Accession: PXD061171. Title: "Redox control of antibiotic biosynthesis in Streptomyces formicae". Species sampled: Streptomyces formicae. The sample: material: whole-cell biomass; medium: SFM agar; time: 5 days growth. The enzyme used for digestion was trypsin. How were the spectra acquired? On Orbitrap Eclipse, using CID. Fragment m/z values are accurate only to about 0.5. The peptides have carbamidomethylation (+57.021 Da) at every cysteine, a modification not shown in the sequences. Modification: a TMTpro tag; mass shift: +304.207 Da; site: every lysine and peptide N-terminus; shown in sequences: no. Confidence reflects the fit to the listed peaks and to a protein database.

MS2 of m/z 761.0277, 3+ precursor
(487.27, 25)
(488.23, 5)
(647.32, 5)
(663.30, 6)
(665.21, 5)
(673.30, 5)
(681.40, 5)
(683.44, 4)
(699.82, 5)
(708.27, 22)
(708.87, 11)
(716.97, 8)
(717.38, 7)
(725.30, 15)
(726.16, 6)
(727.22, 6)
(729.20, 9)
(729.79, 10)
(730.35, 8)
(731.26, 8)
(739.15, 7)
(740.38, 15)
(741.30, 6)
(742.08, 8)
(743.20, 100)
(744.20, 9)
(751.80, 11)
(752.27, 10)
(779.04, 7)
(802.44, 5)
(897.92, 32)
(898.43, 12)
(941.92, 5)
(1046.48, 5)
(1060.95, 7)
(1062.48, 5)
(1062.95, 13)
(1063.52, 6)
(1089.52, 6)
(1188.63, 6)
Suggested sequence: RECEVTGVEDEADSPQR
Match confidence: 0.90
Modified residues: only the fixed ones
Chemical formula: C85[13C]7H150N26[15N]2O37S
Monoisotopic mass: 2280.0613 Da
Precursor mass error: -0.0 ppm
Matched intensity: 22%
Cleavages seen: 4 of 16
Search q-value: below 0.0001
Organism: Streptomyces formicae
Observed mass: 2280.061 Da
Order not fixed by the main ion series: R1-V8, E9-D10, A12-D13, S14-R17
Annotation: y4 = 487.27, y6 = 673.30, y7 = 802.44, y9 = 1046.48, b10++ = 740.38, b13++ = 897.92, b6-NH3 = 1062.48, y4 13C = 488.23